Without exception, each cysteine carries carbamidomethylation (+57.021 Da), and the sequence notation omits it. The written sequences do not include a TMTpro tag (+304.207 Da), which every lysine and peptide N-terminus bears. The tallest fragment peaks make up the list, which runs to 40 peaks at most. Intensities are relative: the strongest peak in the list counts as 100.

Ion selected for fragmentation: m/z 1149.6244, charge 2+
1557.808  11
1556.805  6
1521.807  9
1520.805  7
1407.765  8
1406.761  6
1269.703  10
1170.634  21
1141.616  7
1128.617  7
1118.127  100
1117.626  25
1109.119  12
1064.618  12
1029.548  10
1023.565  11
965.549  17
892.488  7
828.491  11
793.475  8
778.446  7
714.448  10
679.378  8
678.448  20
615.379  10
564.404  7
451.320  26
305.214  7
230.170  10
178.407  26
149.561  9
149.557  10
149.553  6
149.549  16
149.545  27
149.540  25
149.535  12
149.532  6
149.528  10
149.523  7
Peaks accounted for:
y1 +K: 451.320
y2 +L: 564.404
y3 +N: 678.448
y4 +D: 793.475
y6 +TE: 1023.565
y7 +F: 1170.634
y8 +V: 1269.703
y9 +H: 1406.761
y10 +N: 1520.805
b4: 679.378
b5 +V: 778.446
b6 +N: 892.488
b7 +H: 1029.548
b8 +V: 1128.617
b4-CH4SO: 615.379
b5-CH4SO: 714.448
b6-CH4SO: 828.491
b7-CH4SO: 965.549
b8-CH4SO: 1064.618
b12-CH4SO: 1556.805
p-CH4SO²⁺: 1117.626
whole tag: 305.214
y9 M+1: 1407.765
y10 M+1: 1521.807
b12-CH4SO M+1: 1557.808
Putative peptide: GM[Oxidation]GLVNHVFTEDNLK
Probability: 0.99
Alternative assignments: none close
Elemental formula: C89[13C]14H166N22[15N]4O30S
Calculated mass: 2297.2335 Da
Bond coverage: 10 of 14
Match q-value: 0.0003
Organism: Homo sapiens
Observed mass: 2297.234 Da
Residues whose order the peaks leave open: G1-L4, T10-E11

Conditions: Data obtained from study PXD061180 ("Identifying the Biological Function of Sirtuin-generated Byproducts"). Organism(s): Homo sapiens. Sample details: strain: HCT116; material: cell lysate; extract: soluble fraction after 48-58 °C heat gradient; multiplexed treatments: water control, O-acetyl-ADP-ribose, ADP-ribose, nicotinamide, NAD, AMP (1 mM each). The peptides come from proteins digested with trypsin. The instrument in this experiment was Orbitrap Fusion Lumos; ions were fragmented by HCD.